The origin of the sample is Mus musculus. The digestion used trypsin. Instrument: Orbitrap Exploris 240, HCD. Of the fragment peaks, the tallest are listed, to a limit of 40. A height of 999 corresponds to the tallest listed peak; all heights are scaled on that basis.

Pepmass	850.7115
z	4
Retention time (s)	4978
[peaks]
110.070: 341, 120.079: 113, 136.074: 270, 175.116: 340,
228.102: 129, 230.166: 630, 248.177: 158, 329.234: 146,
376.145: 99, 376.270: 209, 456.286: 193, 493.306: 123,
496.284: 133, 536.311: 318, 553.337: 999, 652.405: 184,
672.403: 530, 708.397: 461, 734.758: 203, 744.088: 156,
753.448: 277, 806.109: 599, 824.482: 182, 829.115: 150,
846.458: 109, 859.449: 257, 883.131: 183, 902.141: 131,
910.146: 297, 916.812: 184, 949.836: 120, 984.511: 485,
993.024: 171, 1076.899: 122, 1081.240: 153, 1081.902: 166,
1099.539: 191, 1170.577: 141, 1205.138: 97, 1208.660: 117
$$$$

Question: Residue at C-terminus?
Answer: That is arginine (R).

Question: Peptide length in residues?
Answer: Length: 26 residues.

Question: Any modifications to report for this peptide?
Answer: Yes, record a TMT 6/10/11-plex tag on the N-terminus, a TMT 6/10/11-plex tag on K11 and carbamidomethylation on C18.

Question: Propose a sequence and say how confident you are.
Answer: [+229.1629]-VTLEYRPVIDK[+229.1629]TLNEADC[+57.0215]ATVPPAIR, 99%

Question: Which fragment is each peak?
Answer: 175.12 -> y_1, 456.29 -> y_4, 553.34 -> y_5, 652.41 -> y_6, 753.45 -> y_7, 824.48 -> y_8, 984.51 -> y_9, 1099.54 -> y_10, 1170.58 -> y_11, 993.02 -> y_16^2, 1205.14 -> y_20^2, 910.15 -> y_22^3, 329.23 -> b_1, 672.40 -> b_4, 496.28 -> b_6^2, 708.40 -> b_10^2, 744.09 -> b_15^3, 1208.66 -> b_17^2, 806.11 -> b_17^3, 859.45 -> b_18^3, 883.13 -> b_19^3, 916.81 -> b_20^3, 949.84 -> b_21^3, 536.31 -> y_5-NH3, 846.46 -> parent-NH3^4, 136.07 -> imm. Y, 230.17 -> whole tag

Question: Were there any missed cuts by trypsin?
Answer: No cut occurred after K11, so the count is 1.

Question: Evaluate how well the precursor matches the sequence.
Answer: The m/z calculates to 850.7232, so the error is -13.8 ppm.

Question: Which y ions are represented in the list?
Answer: y1, y4, y5, y6, y7, y8, y9, y10, y11, y16, y20 and y22.